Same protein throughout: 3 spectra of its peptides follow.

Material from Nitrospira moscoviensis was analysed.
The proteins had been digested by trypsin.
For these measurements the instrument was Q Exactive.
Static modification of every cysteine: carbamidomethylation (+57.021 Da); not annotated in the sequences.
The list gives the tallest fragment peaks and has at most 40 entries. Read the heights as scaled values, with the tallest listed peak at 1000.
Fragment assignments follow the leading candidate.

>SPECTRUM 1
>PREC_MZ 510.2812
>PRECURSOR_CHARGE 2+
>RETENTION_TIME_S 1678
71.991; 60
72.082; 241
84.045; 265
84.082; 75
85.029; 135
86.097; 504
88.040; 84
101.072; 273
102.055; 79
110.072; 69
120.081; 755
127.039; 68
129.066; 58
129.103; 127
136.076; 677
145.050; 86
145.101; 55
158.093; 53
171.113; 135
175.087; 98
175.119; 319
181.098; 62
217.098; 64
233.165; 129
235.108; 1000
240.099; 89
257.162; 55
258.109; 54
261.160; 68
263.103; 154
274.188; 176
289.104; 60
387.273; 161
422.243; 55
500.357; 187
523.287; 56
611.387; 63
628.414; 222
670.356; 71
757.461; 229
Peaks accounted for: imm V (72.082) | imm E-H2O (84.045) | imm L/I (86.097) | a1 (88.040) | imm Q (101.072) | imm E (102.055) | imm F (120.081) | y1-NH3 (158.093) | y1 (175.119) | a2 (235.108) | internal EQ-H2O (240.099) | y2-NH3 (257.162) | internal EQ (258.109) | b2 (263.103) | y2 (274.188) | y3 (387.273) | y4 (500.357) | y5-NH3 (611.387) | y5 (628.414) | y6 (757.461)
Likeliest peptide: DFEQLIVR
Certainty: very strong, 99%

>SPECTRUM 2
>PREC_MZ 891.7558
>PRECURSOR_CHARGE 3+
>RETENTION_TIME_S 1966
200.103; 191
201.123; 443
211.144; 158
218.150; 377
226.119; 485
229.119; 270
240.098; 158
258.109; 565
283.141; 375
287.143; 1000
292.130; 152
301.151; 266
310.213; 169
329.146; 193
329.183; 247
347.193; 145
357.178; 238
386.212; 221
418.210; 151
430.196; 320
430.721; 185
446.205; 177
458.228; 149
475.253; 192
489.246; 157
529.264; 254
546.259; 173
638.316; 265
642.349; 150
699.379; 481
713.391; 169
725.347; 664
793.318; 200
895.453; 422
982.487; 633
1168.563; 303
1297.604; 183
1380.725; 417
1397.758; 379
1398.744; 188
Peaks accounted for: internal AQ (200.103) | y2-NH3 (201.123) | y2 (218.150) | internal PQ (226.119) | internal EV (229.119) | internal QE-H2O (240.098) | internal QE (258.109) | b3-H2O (283.141) | internal YQ (292.130) | b3 (301.151) | internal AQE (329.146) | y3-H2O (329.183) | y3 (347.193) | internal QEV (357.178) | b4 (430.196) | internal PQGY (446.205) | y4-NH3 (458.228) | y4 (475.253) | b5 (529.264) | y5 (638.316) | b6 (642.349) | b7 (713.391) | y6 (725.347) | y8 (895.453) | y9 (982.487) | y10 (1168.563) | y11 (1297.604)
Likeliest peptide: TAQEVLAPQGYAM(+15.99)EWSGISYQEAK
Certainty: very strong, 99%

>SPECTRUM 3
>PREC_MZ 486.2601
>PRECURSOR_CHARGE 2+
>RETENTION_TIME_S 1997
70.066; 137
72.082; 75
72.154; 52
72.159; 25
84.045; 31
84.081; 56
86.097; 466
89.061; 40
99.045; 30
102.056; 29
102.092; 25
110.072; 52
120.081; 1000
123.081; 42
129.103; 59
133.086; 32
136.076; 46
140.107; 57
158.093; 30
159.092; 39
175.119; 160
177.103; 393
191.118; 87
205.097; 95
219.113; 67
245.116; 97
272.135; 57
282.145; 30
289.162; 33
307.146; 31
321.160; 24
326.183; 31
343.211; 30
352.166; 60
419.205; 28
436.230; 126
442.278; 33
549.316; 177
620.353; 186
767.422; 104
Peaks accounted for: imm L/I (86.097) | imm F (120.081) | y1-NH3 (158.093) | y1 (175.119) | a2 (177.103) | internal FA-CO (191.118) | b2 (205.097) | internal FA (219.113) | y2-NH3 (272.135) | y2 (289.162) | b3 (352.166) | y3-NH3 (419.205) | y3 (436.230) | y4 (549.316) | y5 (620.353) | y6 (767.422)
Likeliest peptide: GFFALFNR
Certainty: very strong, 99%

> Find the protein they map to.
Multidrug efflux system protein (NITMOv2_0025, A0A0K2G6J6).

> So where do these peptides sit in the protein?
DFEQLIVR (247-254), GFFALFNR (509-516), TAQEVLAPQGYAMEWSGISYQEAK (864-887).

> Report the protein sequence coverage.
The peptides include 40 of the 1084 residues of the protein (4%).